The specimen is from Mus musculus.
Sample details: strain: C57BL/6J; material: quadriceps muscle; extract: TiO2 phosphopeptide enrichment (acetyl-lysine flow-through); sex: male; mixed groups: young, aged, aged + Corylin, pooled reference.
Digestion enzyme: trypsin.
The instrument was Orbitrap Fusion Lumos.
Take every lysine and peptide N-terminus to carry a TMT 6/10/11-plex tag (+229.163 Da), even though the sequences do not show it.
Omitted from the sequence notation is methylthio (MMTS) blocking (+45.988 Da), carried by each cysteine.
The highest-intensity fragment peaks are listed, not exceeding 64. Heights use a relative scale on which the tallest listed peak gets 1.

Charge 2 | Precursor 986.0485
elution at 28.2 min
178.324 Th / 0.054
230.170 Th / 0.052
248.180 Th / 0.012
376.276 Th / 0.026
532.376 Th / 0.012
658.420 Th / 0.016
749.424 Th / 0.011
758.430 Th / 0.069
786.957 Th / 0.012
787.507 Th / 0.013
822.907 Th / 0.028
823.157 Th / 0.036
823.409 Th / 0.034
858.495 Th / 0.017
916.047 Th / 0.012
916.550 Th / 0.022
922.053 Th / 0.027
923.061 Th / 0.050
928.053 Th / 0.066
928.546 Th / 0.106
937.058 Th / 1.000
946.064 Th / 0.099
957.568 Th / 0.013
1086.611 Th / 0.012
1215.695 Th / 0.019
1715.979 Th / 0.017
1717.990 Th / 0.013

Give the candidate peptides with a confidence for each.
AKEELGEGS[Phospho]RK
Certainty: firm, 99%
Other possibilities: none close

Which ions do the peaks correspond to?
intact tag = 230.170; y1 = 376.276; y2 = 532.376; y4-H3PO4 = 658.420; b10-H3PO4++ = 749.424; y10-H3PO4++ = 786.957; b3 = 787.507; b4 = 916.550; p-H3PO4++ = 937.058; y7-H3PO4 = 957.568; y8-H3PO4 = 1086.611; b7 = 1215.695

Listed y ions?
y1 and y2.

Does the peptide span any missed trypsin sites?
2, located after K2 and R10.

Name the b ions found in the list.
b3, b4 and b7.

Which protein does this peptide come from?
Trimeric intracellular cation channel type A (Tmem38a, Q3TMP8), residues 281 to 291.